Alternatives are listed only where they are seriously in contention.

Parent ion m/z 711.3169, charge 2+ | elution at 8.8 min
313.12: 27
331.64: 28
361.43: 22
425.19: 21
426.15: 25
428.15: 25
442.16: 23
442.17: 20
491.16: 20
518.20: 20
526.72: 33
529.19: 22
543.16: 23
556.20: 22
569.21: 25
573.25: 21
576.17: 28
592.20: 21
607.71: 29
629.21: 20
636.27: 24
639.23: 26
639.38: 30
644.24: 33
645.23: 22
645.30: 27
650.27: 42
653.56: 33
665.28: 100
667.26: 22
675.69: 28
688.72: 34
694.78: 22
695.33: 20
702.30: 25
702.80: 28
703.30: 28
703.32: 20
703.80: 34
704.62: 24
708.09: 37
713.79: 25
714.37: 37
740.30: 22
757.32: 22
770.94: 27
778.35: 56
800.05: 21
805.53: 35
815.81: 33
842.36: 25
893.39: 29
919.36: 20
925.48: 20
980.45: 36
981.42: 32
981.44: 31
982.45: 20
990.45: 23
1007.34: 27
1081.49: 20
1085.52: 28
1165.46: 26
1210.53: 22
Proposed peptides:
  PNETSDIAM[Oxidation]ANSR | 0.99
Modified residues: oxidation on M9; Calculated mass: 1420.6253 Da; Precursor error: -4.2 ppm; Bond coverage: 6 of 12; From protein: 60S large subunit ribosomal protein eL19 (A0A7L5NU81); Position in protein: 27-39; Precursor neutral mass: 1420.619 Da
Peak assignments:
313.12: 27 "a3"
331.64: 28 "?"
361.43: 22 "?"
425.19: 21 "b4-NH3"
426.15: 25 "?"
428.15: 25 "?"
442.16: 23 "b4"
442.17: 20 "?"
491.16: 20 "?"
518.20: 20 "?"
526.72: 33 "?"
529.19: 22 "b5"
543.16: 23 "?"
556.20: 22 "?"
569.21: 25 "?"
573.25: 21 "?"
576.17: 28 "?"
592.20: 21 "?"
607.71: 29 "?"
629.21: 20 "?"
636.27: 24 "?"
639.23: 26 "?"
639.38: 30 "?"
644.24: 33 "b6"
645.23: 22 "?"
645.30: 27 "?"
650.27: 42 "?"
653.56: 33 "?"
665.28: 100 "y6"
667.26: 22 "?"
675.69: 28 "?"
688.72: 34 "?"
694.78: 22 "?"
695.33: 20 "?"
702.30: 25 "precursor-H2O 2+"
702.80: 28 "?"
703.30: 28 "?"
703.32: 20 "?"
703.80: 34 "?"
704.62: 24 "?"
708.09: 37 "?"
713.79: 25 "?"
714.37: 37 "?"
740.30: 22 "b7-NH3"
757.32: 22 "b7"
770.94: 27 "?"
778.35: 56 "y7"
800.05: 21 "?"
805.53: 35 "?"
815.81: 33 "?"
842.36: 25 "?"
893.39: 29 "y8"
919.36: 20 "?"
925.48: 20 "?"
980.45: 36 "y9"
981.42: 32 "?"
981.44: 31 "?"
982.45: 20 "?"
990.45: 23 "?"
1007.34: 27 "?"
1081.49: 20 "y10"
1085.52: 28 "?"
1165.46: 26 "?"
1210.53: 22 "y11"

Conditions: Sample from Euglena gracilis. Conditions of this sample: strain: NIES-48; material: cells; treatment: anaerobic (sealed, dark, no shaking, 2 days); medium: nitrogen-free modified Cramer-Myers medium pH 3.5; extract: K-epsilon-GG ubiquitin remnant peptide enrichment; method: timsTOF HT, 60 min gradient, DDA. The digesting enzyme was trypsin. The fragment scans are low resolution (about ±0.5 m/z).